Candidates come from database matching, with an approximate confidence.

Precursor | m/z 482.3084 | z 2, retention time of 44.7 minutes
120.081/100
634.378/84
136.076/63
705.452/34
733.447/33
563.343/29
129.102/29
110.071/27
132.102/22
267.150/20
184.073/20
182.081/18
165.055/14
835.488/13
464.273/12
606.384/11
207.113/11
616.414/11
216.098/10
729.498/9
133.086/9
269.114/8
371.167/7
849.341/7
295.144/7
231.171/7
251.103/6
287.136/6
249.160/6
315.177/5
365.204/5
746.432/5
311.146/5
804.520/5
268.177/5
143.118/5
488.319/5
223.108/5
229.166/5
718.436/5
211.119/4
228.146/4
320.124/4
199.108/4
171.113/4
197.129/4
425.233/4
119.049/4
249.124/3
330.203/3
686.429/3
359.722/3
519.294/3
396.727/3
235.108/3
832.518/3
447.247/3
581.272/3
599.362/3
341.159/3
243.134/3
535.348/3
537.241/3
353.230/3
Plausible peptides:
- ARHVVAVVL [99%]
Mods: none
Molecular formula: C44H78N14O10
Precursor mass error: -0.3 ppm
Bonds covered: 7 of 8
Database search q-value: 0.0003
Source protein: Chitobiosyldiphosphodolichol beta-mannosyltransferase (ALG1, Q9BT22)
Order not fixed by the main ion series: A1-R2
Peak labels:
120.081/100 [?]
634.378/84 [b6]
136.076/63 [?]
705.452/34 [a7]
733.447/33 [b7]
563.343/29 [b5]
129.102/29 [?]
110.071/27 [imm(H)]
132.102/22 [y1]
267.150/20 [?]
184.073/20 [?]
182.081/18 [?]
165.055/14 [?]
835.488/13 [?]
464.273/12 [b4]
606.384/11 [a6]
207.113/11 [?]
616.414/11 [?]
216.098/10 [?]
729.498/9 [?]
133.086/9 [?]
269.114/8 [?]
371.167/7 [?]
849.341/7 [?]
295.144/7 [?]
231.171/7 [y2]
251.103/6 [?]
287.136/6 [?]
249.160/6 [?]
315.177/5 [?]
365.204/5 [b3]
746.432/5 [?]
311.146/5 [?]
804.520/5 [a8]
268.177/5 [?]
143.118/5 [?]
488.319/5 [?]
223.108/5 [?]
229.166/5 [?]
718.436/5 [?]
211.119/4 [b2-17]
228.146/4 [b2]
320.124/4 [?]
199.108/4 [?]
171.113/4 [?]
197.129/4 [?]
425.233/4 [?]
119.049/4 [?]
249.124/3 [?]
330.203/3 [?]
686.429/3 [?]
359.722/3 [?]
519.294/3 [?]
396.727/3 [?]
235.108/3 [?]
832.518/3 [b8]
447.247/3 [b4-17]
581.272/3 [?]
599.362/3 [?]
341.159/3 [?]
243.134/3 [?]
535.348/3 [a5]
537.241/3 [?]
353.230/3 [?]

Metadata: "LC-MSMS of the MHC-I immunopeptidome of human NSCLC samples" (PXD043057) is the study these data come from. Organism(s): Homo sapiens. Recorded for this sample: material: lung tumor tissue; clinical group: non-small cell lung carcinoma; extract: MHC class I immunoprecipitation (W6/32), eluted peptides. Protease: none. Spectrometer: orbitrap.